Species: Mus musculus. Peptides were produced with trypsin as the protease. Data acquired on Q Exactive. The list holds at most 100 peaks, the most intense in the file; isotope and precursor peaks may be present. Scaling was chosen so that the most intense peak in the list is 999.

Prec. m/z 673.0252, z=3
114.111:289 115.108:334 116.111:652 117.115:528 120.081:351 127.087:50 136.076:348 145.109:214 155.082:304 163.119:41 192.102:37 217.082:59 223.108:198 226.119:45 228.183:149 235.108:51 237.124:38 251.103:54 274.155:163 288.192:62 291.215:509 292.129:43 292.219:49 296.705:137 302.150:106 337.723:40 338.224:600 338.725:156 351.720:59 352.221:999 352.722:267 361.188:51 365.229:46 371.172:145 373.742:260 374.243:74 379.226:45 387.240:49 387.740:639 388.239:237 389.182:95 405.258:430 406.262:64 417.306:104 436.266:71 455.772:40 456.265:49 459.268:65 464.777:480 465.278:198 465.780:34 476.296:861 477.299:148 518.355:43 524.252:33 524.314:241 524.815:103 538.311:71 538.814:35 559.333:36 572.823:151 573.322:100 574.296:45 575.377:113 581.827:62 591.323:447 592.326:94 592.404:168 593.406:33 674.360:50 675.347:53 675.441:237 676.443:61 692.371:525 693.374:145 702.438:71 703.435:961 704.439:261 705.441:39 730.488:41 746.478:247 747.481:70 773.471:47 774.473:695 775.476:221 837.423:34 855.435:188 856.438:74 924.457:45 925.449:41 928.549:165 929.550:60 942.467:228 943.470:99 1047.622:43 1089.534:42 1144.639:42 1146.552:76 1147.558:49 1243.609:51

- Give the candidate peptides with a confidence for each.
  (itraq4)-K(itraq4)TGQAPGFSYTDANK(itraq4)
Confidence: 99%

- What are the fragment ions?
  114.11 reporter, 115.11 reporter, 116.11 reporter, 117.12 reporter, 120.08 imm. F, 127.09 int PG-CO, 136.08 imm. Y, 145.11 intact tag, 155.08 int PG, 217.08 int TD, 223.11 int SY-CO, 226.12 int APG, 235.11 int FS, 251.10 int SY, 288.19 b3++, 291.22 y1, 292.13 int GFS, 292.22 y1 isotope, 302.15 int PGF, 352.22 b4++, 352.72 b4++ isotope, 379.23 b5-NH3++, 387.74 b5++, 388.24 b5++ isotope, 389.18 int PGFS, 405.26 y2, 406.26 y2 isotope, 417.31 b1, 436.27 b6++, 455.77 b7-H2O++, 456.27 b7-NH3++, 459.27 y3-NH3, 464.78 b7++, 465.28 b7++ isotope, 465.78 b7++ 2nd isotope, 476.30 y3, 477.30 y3 isotope, 518.36 b2, 538.31 b8++, 538.81 b8++ isotope, 572.82 b9-H2O++, 573.32 b9-H2O++ isotope, 574.30 y4-NH3, 575.38 b3, 581.83 b9++, 591.32 y4, 592.33 y4 isotope, 675.35 y5-NH3, 675.44 a4, 676.44 a4 isotope, 692.37 y5, 693.37 y5 isotope, 703.44 b4, 704.44 b4 isotope, 705.44 b4 2nd isotope, 746.48 a5, 747.48 a5 isotope, 774.47 b5, 775.48 b5 isotope, 837.42 y6-H2O, 855.44 y6, 856.44 y6 isotope, 924.46 y7-H2O, 928.55 b7, 929.55 b7 isotope, 942.47 y7, 943.47 y7 isotope, 1089.53 y8, 1144.64 b9-H2O, 1146.55 y9, 1147.56 y9 isotope, 1243.61 y10